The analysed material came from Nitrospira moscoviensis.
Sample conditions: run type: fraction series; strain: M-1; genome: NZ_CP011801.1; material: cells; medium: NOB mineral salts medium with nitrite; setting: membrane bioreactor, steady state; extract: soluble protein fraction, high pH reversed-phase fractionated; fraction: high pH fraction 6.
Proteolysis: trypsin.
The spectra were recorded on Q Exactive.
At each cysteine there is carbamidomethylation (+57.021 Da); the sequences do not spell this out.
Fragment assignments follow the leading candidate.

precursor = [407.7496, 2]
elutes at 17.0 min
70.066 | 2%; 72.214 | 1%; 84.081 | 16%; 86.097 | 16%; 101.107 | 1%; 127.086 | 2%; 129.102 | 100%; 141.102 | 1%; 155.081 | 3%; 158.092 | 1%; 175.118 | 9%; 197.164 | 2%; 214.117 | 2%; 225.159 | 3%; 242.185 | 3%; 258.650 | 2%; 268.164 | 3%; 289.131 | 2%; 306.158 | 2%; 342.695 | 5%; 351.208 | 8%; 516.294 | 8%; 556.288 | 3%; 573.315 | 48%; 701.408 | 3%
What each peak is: 175.12 y1 | 306.16 y2 | 516.29 y4 | 258.65 y4++ | 573.32 y5 | 701.41 y6 | 351.21 y6++ | 242.19 b2 | 158.09 y1-NH3 | 289.13 y2-NH3 | 556.29 y5-NH3 | 342.70 y6-NH3++ | 225.16 b2-NH3 | 127.09 int(GP-CO) | 155.08 int(GP) | 268.16 int(GPL) | 70.07 Imm-P | 84.08 Imm-K-NH3 | 86.10 Imm-L/I | 101.11 Imm-K
Rank 1: LKGPLMR (99%)
Mods: none | Formula: C36H67N11O8S | Intensity explained: 57%